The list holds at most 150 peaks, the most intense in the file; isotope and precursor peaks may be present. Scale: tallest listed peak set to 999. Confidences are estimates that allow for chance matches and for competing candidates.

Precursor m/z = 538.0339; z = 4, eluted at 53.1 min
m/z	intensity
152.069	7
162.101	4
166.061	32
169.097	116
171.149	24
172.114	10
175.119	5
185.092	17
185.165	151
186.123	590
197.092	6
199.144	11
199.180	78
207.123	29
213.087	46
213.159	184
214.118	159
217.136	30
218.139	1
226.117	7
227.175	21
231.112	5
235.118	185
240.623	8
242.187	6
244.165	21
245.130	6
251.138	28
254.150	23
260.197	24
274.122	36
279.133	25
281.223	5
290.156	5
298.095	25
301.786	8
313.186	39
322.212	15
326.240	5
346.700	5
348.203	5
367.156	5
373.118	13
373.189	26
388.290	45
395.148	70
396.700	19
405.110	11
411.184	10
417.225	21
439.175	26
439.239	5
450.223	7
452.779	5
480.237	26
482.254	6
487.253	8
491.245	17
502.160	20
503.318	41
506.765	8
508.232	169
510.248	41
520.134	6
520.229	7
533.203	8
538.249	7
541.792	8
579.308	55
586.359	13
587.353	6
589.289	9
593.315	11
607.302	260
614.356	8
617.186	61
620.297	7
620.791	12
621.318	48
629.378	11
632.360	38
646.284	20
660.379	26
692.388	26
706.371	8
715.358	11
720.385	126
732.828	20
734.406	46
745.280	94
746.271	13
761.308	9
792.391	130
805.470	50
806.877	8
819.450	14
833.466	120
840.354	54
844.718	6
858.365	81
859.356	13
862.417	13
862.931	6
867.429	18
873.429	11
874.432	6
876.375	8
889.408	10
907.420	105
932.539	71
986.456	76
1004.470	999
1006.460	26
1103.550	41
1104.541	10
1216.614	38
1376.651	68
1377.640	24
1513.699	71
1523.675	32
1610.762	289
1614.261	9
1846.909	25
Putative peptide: NVVLIPHC[+57.0215]LVPDC[+57.0215]EDKIK, very high
Modifications: carbamidomethylation on C8 and carbamidomethylation on C13; Calculated monoisotopic mass: 2148.1071 Da; Precursor error: -0.3 ppm; Bond coverage: 15 of 17; Source protein: Proline--tRNA ligase (SMACR_01158, A0A8S8ZFQ8); Measured neutral mass: 2148.106 Da; Order not shown by the fragments: N1-V2, I17-K18
Peak assignments: internal VV-CO 171.149, internal PD-CO 185.092, internal VL-CO 185.165, a2 186.123, b2-NH3 197.092, internal VV 199.144, internal LI-CO 199.180, internal PH-CO 207.123, internal PD 213.087, internal VL 213.159, b2 214.118, internal LI 227.175, internal PH 235.118, y2-H2O 242.187, y2 260.197, internal C[+57.0215]L 274.122, internal HC[+57.0215] 298.095, b3 313.186, internal IPH 348.203, internal PDC[+57.0215] 373.118, internal C[+57.0215]LV 373.189, y3 388.290, internal PHC[+57.0215] 395.148, y6^2+ 396.700, internal DC[+57.0215]E 405.110, internal PDC[+57.0215]E 502.160, y4 503.318, internal IPHC[+57.0215] 508.232, internal HC[+57.0215]LV 510.248, internal DC[+57.0215]ED 520.134, internal C[+57.0215]EDK 533.203, internal PHC[+57.0215]LV 607.302, y5-H2O 614.356, internal PDC[+57.0215]ED 617.186, y5 632.360, internal PDC[+57.0215]EDK 745.280, y6 792.391, y14^2+ 862.417, y7-H2O 889.408, y7 907.420, y8-H2O 986.456, y8 1004.470, y9 1103.550, y10 1216.614, y11 1376.651, y12 1513.699, y13 1610.762

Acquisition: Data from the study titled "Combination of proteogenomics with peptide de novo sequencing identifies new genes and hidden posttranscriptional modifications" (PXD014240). Source organism: Sordaria macrospora. Experimental condition: strain: R19027 (wild type); genotype: wild type; genome: PRJNA391581; material: mycelium; time: 7 days; medium: BMM liquid medium; method: trypsin digestion, pH 8. enzyme=trypsin.